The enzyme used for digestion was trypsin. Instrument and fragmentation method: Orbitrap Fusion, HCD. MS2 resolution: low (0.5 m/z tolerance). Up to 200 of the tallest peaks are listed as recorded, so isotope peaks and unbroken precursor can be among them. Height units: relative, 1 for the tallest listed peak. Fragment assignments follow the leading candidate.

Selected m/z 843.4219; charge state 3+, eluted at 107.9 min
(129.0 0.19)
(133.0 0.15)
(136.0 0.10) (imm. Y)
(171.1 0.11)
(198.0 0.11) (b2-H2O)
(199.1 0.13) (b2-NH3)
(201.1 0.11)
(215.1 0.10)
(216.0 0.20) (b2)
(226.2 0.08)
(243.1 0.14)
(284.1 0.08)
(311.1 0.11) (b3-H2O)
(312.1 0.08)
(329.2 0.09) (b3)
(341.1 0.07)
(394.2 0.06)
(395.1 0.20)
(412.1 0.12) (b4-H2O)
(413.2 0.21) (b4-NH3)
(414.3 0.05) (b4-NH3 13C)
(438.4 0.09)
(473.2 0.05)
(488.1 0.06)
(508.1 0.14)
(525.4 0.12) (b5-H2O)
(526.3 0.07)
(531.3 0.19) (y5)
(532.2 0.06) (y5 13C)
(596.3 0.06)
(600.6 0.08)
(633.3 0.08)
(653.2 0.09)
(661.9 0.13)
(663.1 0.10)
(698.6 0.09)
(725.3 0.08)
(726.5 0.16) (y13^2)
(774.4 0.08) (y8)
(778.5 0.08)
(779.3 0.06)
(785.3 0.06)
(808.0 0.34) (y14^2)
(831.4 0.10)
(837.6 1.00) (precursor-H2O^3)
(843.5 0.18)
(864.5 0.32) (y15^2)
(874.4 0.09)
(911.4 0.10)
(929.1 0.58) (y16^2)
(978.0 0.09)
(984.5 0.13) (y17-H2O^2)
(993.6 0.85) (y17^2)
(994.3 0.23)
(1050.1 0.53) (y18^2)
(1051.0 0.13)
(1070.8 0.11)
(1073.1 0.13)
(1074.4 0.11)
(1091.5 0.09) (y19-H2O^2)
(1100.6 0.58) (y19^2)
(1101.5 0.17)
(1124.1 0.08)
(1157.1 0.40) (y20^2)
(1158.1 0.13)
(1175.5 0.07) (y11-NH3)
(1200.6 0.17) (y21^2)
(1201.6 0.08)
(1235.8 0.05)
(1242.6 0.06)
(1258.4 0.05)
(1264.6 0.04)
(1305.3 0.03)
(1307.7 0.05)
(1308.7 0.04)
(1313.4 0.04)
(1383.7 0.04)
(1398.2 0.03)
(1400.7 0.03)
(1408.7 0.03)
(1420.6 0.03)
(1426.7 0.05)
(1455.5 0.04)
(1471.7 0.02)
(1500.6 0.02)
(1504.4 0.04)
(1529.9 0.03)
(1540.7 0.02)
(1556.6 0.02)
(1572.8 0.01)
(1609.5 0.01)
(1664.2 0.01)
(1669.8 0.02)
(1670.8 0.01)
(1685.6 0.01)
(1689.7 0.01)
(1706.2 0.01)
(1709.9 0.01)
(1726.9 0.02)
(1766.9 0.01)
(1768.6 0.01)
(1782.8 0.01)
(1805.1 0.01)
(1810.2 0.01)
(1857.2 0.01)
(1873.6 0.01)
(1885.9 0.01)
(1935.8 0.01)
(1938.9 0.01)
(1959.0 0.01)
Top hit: QSLTLEELYQMFRDGADGVISR (99%)
Modified residues: none | Calculated mass: 2527.2377 Da | Error: +2.4 ppm | Backbone bonds with an ion: 11 of 21 | Measured neutral mass: 2527.244 Da